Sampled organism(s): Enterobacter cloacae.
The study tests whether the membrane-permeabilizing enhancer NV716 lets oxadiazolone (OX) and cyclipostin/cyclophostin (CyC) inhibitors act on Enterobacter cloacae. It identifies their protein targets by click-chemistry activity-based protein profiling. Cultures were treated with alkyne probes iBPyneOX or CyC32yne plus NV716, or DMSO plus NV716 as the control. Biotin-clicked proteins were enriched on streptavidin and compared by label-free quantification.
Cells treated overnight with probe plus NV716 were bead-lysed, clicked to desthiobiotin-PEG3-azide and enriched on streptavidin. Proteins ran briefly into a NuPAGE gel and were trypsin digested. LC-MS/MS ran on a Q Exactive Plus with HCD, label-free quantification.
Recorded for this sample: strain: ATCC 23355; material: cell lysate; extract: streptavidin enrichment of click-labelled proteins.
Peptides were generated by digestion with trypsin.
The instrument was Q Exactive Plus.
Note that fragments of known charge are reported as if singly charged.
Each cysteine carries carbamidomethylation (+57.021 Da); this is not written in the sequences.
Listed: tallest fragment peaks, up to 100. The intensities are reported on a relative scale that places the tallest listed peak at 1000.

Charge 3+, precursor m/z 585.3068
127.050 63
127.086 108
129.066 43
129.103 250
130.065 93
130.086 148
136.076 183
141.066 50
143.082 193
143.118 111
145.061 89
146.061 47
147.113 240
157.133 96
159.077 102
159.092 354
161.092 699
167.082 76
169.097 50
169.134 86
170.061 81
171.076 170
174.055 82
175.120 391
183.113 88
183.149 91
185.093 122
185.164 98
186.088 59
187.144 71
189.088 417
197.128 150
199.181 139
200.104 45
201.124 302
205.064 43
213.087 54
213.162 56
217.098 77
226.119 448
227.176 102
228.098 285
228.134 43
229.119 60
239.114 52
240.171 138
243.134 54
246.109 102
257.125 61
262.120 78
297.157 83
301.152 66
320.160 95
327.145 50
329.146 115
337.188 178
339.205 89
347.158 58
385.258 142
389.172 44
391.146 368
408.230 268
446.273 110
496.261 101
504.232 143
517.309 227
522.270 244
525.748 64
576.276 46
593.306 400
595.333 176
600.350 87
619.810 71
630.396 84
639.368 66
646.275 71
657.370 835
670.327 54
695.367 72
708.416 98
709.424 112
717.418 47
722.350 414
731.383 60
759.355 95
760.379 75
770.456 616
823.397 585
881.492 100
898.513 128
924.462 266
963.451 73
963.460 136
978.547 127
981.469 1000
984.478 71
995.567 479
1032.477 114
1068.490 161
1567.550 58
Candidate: M[Oxidation]GWLPSAPQLGTNPLR
Confidence: very high
Molecular formula: C78H124N22O22S
Monoisotopic mass: 1752.8981 Da
Matched intensity: 26%
Bond coverage: 10 of 15
Measured neutral mass: 1752.899 Da
What each peak is:
141.066	b2-CH4SO
159.092	imm. W
175.120	y1
205.064	b2
297.157	int(APQ)
327.145	b3-CH4SO
339.205	int(PQL)
385.258	y3
391.146	b3
504.232	b4
600.350	y5
657.370	y6
759.355	b7
770.456	y7
881.492	y8-NH3
898.513	y8
978.547	y9-NH3
995.567	y9